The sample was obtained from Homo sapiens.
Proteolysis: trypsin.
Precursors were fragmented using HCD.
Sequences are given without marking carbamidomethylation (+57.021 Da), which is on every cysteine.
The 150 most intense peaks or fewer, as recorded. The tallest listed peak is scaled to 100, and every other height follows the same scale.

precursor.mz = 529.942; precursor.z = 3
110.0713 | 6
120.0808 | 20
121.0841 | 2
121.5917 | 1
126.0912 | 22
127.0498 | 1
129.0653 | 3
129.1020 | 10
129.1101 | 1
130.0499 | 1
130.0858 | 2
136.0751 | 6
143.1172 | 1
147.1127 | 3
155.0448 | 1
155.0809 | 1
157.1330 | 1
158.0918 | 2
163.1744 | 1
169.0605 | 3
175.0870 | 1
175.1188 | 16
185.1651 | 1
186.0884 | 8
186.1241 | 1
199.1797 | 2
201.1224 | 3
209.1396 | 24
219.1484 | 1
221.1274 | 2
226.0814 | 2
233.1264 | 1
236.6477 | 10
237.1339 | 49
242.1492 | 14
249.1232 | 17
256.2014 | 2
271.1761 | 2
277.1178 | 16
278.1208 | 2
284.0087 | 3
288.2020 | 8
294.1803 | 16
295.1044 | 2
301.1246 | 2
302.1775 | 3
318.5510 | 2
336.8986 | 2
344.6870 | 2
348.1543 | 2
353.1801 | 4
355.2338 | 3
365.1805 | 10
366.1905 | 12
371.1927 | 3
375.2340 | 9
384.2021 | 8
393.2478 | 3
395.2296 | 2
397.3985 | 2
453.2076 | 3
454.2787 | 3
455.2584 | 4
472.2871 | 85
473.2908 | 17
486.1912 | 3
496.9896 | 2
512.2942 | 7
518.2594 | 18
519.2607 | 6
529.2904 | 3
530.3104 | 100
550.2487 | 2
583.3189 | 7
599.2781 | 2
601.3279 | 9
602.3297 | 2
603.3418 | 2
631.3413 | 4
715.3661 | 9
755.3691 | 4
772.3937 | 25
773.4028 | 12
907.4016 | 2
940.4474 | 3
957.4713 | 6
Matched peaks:
ion	m/z
immonium F	120.0808
immonium F isotope	121.0841
immonium K(ac)-NH3	126.0912
immonium K(ac)	143.1172
y1-NH3	158.0918
y1	175.1188
int. GQ	186.0884
int. SI	201.1224
y4++	236.6477
int. AK[+42.0106]	242.1492
a2	249.1232
y2-NH3	271.1761
b2	277.1178
b2 isotope	278.1208
y2	288.2020
b6++	344.6870
b3	348.1543
int. EAK[+42.0106]-H2O	353.1801
int. AK[+42.0106]I	355.2338
int. EAK[+42.0106]	371.1927
y3	375.2340
y4-H2O	454.2787
y4-NH3	455.2584
y4	472.2871
y4 isotope	473.2908
b4	518.2594
b4 isotope	519.2607
y5-H2O	583.3189
y5	601.3279
y5 isotope	602.3297
b5	631.3413
y6	715.3661
y7-NH3	755.3691
y7	772.3937
y7 isotope	773.4028
y9-NH3	940.4474
y9	957.4713
Proposed peptides: {"FEAK[+42.0106]IGQGNEPSIR": 0.55, "[+42.0106]-FEAKIGQGNEPSIR": 0.45}
Too few site-determining ions to place the modification firmly.
Source protein: Alpha/beta-tubulin-N-acetyltransferase 9 (NAT9, Q9BTE0)
Location: 141-154
Protein's organism: Homo sapiens
Precursor neutral mass: 1586.804 Da